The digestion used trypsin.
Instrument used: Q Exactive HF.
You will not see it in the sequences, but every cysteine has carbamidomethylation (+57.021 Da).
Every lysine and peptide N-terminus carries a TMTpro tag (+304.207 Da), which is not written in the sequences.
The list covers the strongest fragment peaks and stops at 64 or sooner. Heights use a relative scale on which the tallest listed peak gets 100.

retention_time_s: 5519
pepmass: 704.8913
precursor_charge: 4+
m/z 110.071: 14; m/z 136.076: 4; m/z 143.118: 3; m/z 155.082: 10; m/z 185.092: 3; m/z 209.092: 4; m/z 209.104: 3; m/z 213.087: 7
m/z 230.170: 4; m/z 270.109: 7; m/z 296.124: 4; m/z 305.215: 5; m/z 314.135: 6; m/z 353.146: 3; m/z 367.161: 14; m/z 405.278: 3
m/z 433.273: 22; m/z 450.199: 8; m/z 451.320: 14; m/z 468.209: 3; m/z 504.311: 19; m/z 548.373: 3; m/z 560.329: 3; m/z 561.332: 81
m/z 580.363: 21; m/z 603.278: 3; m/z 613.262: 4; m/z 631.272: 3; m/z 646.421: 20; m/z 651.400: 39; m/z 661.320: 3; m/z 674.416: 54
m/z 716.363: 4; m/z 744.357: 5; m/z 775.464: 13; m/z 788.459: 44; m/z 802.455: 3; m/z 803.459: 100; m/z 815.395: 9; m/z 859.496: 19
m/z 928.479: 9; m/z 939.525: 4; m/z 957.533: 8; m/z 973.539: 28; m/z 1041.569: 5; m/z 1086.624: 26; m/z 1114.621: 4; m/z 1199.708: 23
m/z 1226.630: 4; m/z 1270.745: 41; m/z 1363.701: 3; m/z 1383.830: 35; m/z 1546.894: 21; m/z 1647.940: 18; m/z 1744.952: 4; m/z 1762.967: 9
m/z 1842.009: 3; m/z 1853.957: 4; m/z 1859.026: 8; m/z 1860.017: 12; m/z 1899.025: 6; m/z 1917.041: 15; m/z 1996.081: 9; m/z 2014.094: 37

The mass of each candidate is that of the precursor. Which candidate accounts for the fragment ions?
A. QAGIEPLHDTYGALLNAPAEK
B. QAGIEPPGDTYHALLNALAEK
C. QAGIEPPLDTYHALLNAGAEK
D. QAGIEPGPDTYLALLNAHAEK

Which one? D, QAGIEPGPDTYLALLNAHAEK. The counts of b and y ions that match are 10 for A, 14 for B, 11 for C and 22 for D.

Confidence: 99%
Fragment annotation: 110.071 -> immonium H, 136.076 -> immonium Y, 155.082 -> int PG, 185.092 -> int PD-CO, 209.104 -> int AH, 213.087 -> int PD, 270.109 -> int GPD, 296.124 -> int PDT-H2O, 305.215 -> cleaved tag, 314.135 -> int PDT, 367.161 -> int PGPD, 405.278 -> a_1, 433.273 -> b_1, 451.320 -> y_1, 468.209 -> int PGPDT, 504.311 -> b_2, 561.332 -> b_3, 580.363 -> y_2, 631.272 -> int PGPDTY, 646.421 -> a_4, 651.400 -> y_3, 661.320 -> int PDTYLA, 674.416 -> b_4, 775.464 -> a_5, 788.459 -> y_4, 803.459 -> b_5, 859.496 -> y_5, 939.525 -> b_7-H2O, 957.533 -> b_7, 973.539 -> y_6, 1086.624 -> y_7, 1199.708 -> y_8, 1270.745 -> y_9, 1383.830 -> y_10, 1546.894 -> y_11, 1647.940 -> y_12, 1744.952 -> y_13-H2O, 1762.967 -> y_13, 1842.009 -> y_14-H2O, 1860.017 -> y_14, 1899.025 -> y_15-H2O, 1917.041 -> y_15, 1996.081 -> y_16-H2O, 2014.094 -> y_16